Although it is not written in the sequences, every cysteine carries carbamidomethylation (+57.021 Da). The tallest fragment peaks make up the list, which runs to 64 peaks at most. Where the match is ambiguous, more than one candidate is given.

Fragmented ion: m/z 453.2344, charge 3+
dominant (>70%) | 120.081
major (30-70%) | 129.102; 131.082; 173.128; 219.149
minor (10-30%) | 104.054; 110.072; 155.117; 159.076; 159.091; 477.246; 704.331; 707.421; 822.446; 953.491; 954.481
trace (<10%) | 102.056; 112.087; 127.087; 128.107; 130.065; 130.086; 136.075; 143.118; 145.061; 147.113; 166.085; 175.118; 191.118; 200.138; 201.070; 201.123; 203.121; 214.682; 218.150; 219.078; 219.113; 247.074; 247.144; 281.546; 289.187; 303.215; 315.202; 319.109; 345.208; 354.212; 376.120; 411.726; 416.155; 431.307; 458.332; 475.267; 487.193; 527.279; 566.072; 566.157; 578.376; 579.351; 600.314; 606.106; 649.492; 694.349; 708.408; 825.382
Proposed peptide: SAFVMDEFKRK (prob. 99%)
PTMs: none | Error: -3.4 ppm | Share of listed intensity explained: 64% | Backbone bonds with an ion: 8 of 10 | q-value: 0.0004
Peaks accounted for:
102.056 imm(E)
104.054 imm(M)
112.087 imm(R-NH3)
120.081 imm(F)
129.102 y1-H2O
130.086 y1-NH3
131.082 a2
147.113 y1
159.076 b2
191.118 int AF-CO
219.078 int MD-CO
219.113 int AF
219.149 int FV-CO
247.074 int MD
247.144 int FV
303.215 y2
345.208 y5-H2O^2
354.212 y5^2
376.120 int MDE
411.726 y6^2
431.307 y3
477.246 y7^2
578.376 y4
600.314 y9^2
707.421 y5
822.446 y6
953.491 y7

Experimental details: The specimen is from Salmo salar. Recorded for this sample: material: skin mucus; time: 7 weeks of feeding. The digest was prepared with trypsin. Note that the data were acquired on Q Exactive with HCD fragmentation.